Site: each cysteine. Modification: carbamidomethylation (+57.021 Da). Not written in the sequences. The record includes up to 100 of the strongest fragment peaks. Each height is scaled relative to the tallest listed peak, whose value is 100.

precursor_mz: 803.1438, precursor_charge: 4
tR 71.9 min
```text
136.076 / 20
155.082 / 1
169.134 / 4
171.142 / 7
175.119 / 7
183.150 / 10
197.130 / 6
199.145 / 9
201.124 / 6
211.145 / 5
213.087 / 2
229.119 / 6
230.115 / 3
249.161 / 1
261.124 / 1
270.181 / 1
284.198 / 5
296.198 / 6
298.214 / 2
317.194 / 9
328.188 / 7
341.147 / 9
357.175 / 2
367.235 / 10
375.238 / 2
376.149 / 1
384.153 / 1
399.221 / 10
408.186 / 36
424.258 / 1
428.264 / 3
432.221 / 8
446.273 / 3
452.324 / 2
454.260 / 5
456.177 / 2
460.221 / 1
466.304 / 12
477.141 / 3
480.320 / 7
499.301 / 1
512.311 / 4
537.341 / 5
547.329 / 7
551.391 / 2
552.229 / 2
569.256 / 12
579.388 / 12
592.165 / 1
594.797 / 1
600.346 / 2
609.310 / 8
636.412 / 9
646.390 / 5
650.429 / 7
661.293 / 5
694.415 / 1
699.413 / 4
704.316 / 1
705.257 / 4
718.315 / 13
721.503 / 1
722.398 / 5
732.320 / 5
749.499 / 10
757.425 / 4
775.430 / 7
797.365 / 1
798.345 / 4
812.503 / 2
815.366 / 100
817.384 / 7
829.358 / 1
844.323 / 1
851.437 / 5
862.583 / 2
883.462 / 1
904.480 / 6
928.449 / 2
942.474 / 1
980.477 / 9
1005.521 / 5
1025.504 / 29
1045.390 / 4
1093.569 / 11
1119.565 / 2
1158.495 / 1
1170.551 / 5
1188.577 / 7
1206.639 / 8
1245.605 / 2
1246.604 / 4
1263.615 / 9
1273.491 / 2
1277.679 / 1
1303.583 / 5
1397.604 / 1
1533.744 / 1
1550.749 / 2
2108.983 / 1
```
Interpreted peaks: 815.366 is y8 | 408.186 is y8++ | 1025.504 is y10 | 136.076 is imm(Y) | 718.315 is y7 | 466.304 is internal-PVVAV | 569.256 is internal-PDQID | 579.388 is b6 | 367.235 is internal-GIPV | 183.150 is internal-IP-CO | 749.499 is b8 | 317.194 is y3 | 341.147 is internal-PDQ | 432.221 is y4 | 175.119 is y1 | 328.188 is internal-VID | 650.429 is b7 | 1188.577 is y11 | 480.320 is b5 | 296.198 is internal-PVV | 201.124 is internal-ID-CO | 197.130 is internal-PV | 229.119 is internal-ID | 284.198 is b3 | 732.320 is internal-PDQIDY | 1303.583 is y12 | 211.145 is internal-IP | 661.293 is y6 | 1170.551 is y11-H2O | 169.134 is internal-PV-CO | 798.345 is y8-NH3 | 477.141 is internal-DSNC | 456.177 is internal-DPDQ | 928.449 is y9 | 213.087 is internal-DP | 862.583 is b9 | 452.324 is a5 | 551.391 is a6 | 384.153 is internal-PGND | 261.124 is internal-YP | 376.149 is internal-DYP | 155.082 is internal-PG | 721.503 is a8 | 270.181 is internal-VVA
ID: LGIPVVAVIDSNCDPDQIDYPIPGNDDAAR, probability 0.99
Elemental formula: C138H217N37O49S | Mass error: +3.6 ppm | Share of listed intensity explained: 66% | Protein: Small ribosomal subunit protein uS2 (rpsB, Q57CX7) | Species: Brucella abortus | Observed mass: 3208.546 Da
Apparently also in the isolation window: VVVTGMGIVSSIGSNTEEVTASLR, 3+, precursor 802.76. Ions: 199.145 is b2 | 298.214 is b3 | 375.238 is y3 | 446.273 is y4 | 646.390 is y6 | 757.425 is b8 | 775.430 is y7 | 904.480 is y8 | 1005.521 is y9 | 1119.565 is y10 | 1263.615 is y12

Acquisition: Organism: Brucella abortus. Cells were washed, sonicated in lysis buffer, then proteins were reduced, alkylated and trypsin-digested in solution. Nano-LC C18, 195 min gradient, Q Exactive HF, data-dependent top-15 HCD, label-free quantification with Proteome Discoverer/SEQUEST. Recorded for this sample: strain: 104-M; material: cells. Digest: trypsin.